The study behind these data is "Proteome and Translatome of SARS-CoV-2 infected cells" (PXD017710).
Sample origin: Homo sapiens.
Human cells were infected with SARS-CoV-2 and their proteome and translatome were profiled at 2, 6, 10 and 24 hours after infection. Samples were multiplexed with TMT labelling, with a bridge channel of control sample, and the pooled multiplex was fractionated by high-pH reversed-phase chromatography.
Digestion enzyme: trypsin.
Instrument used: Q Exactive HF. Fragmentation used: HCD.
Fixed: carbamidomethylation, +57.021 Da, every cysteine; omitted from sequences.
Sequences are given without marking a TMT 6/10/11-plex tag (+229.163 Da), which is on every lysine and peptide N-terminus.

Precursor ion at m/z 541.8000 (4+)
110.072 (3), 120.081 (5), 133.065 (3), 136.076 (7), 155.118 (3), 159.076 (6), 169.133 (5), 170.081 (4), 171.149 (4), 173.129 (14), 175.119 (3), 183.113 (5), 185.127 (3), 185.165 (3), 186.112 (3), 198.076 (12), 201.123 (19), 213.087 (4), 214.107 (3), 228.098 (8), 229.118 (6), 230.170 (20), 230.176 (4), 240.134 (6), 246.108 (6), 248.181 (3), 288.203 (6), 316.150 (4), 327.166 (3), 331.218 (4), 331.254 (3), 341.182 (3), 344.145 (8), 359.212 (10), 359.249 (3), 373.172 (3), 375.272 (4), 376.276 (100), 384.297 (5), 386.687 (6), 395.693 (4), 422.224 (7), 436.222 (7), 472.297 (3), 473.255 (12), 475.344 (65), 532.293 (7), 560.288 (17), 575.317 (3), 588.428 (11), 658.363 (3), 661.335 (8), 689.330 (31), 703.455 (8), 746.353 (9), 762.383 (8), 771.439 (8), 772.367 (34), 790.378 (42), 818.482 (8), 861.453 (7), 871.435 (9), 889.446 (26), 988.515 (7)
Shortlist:
1. ENSETVVTGSLDDLVK	99%
Modified residues: only the fixed ones
Calculated monoisotopic mass: 2163.1676 Da
From protein: Superkiller complex protein 8 (SKIC8, Q9GZS3)
Location: 30-45
Species: Homo sapiens
Measured neutral mass: 2163.171 Da
Residues whose order the peaks leave open: T8-L11
Labelled peaks:
internal-TG	159.08
internal-TV-CO	173.13
internal-TV-H2O	183.11
internal-TV	201.12
internal-TGS-H2O	228.10
internal-LD	229.12
cleaved tag	230.17
internal-TGS	246.11
internal-SLD	316.15
a1	331.22
internal-LDD	344.15
b1	359.21
y1-NH3	359.25
internal-GSLD	373.17
y1	376.28
b2	473.26
y2	475.34
a3	532.29
b3	560.29
y3	588.43
a4	661.34
b4	689.33
y4	703.46
a5	762.38
b5-H2O	772.37
b5	790.38
y5	818.48
a6	861.45
b6-H2O	871.44
b6	889.45
b7	988.52